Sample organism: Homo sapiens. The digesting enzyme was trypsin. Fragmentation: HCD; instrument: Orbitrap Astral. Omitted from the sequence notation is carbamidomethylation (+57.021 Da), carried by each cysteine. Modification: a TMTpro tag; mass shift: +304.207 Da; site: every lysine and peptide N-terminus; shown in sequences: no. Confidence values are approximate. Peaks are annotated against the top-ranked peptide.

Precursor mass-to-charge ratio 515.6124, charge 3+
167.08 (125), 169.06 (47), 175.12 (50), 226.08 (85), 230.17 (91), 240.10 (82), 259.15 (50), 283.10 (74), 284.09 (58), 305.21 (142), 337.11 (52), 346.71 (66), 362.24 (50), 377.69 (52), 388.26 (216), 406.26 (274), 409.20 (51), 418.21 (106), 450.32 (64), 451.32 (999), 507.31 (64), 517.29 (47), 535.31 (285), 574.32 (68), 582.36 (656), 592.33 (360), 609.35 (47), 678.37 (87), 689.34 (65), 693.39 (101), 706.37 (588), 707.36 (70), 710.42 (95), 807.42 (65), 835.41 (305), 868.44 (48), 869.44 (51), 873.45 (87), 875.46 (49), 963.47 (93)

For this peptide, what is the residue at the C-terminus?
K, that is, lysine.

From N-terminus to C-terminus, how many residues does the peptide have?
8 residues.

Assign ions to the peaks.
305.21 intact tag, 406.26 b1+, 451.32 y1+, 507.31 a2+, 517.29 b2-H2O+, 535.31 b2+, 574.32 b3-H2O+, 582.36 y2+, 592.33 b3+, 678.37 a4+, 689.34 b4-NH3+, 693.39 y3-NH3+, 706.37 b4+, 710.42 y3+, 807.42 a5+, 835.41 b5+, 963.47 b6+

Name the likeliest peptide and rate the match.
TEGNEQMK
Probability: 0.99